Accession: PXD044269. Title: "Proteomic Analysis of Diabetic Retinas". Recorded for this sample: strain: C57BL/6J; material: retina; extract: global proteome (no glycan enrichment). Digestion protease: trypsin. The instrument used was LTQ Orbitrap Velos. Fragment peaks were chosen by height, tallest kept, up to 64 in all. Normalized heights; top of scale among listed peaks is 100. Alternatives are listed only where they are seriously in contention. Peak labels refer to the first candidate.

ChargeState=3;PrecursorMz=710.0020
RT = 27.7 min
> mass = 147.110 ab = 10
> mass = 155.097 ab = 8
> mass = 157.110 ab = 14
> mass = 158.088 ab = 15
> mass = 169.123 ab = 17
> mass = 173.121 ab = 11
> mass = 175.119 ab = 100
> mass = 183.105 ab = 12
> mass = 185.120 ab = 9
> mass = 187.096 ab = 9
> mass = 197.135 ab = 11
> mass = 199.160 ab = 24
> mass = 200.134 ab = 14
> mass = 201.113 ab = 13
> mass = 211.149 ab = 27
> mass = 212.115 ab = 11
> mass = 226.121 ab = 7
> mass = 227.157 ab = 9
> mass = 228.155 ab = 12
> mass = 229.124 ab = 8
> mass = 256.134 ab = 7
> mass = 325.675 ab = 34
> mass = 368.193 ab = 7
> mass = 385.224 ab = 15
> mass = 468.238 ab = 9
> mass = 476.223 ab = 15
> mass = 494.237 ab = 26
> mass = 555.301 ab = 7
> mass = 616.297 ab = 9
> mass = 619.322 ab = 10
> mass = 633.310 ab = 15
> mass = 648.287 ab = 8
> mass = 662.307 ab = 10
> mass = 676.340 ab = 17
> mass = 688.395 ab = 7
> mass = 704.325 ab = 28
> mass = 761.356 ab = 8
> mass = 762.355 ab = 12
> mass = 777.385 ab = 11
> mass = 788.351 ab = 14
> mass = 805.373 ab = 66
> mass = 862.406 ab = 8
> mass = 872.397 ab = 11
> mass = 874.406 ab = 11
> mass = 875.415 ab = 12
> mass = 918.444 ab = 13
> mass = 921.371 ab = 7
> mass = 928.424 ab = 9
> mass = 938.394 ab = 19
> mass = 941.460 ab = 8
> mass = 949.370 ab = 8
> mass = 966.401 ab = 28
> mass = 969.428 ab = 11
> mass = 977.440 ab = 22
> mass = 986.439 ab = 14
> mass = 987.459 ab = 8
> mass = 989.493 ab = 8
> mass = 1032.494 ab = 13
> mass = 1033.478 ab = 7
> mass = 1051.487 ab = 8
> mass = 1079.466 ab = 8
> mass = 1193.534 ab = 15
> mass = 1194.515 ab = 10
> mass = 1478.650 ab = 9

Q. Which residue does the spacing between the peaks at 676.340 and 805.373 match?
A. Between the peaks lies a gap of 129.033, matching glutamate (E), for which the residue mass is 129.043.

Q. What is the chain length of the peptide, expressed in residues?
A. The peptide is 18 residues long.

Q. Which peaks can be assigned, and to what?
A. 175.119 is y1, 494.237 is y4, 325.675 is y5 2+, 468.238 is y8 2+, 662.307 is y11 2+, 872.397 is y15 2+, 986.439 is y17 2+, 385.224 is b3, 619.322 is b5, 676.340 is b6, 805.373 is b7, 1193.534 is b10, 1478.650 is b13, 977.440 is b17 2+, 157.110 is y1-H2O, 476.223 is y4-H2O, 633.310 is y5-NH3, 918.444 is y8-NH3, 1032.494 is y9-H2O, 1033.478 is y9-NH3, 368.193 is b3-NH3, 788.351 is b7-NH3, 777.385 is a7, 704.325 is parent-NH3 3+

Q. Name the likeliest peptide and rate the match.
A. RVEFSGEC(+57.02)LN(+0.98)LGDRGFDR
Posterior probability: 0.95
Alternative assignments: none

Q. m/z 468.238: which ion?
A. You are looking at y8 2+ at m/z 468.238, which corresponds to the last 8 residues (LGDRGFDR), charge 2+.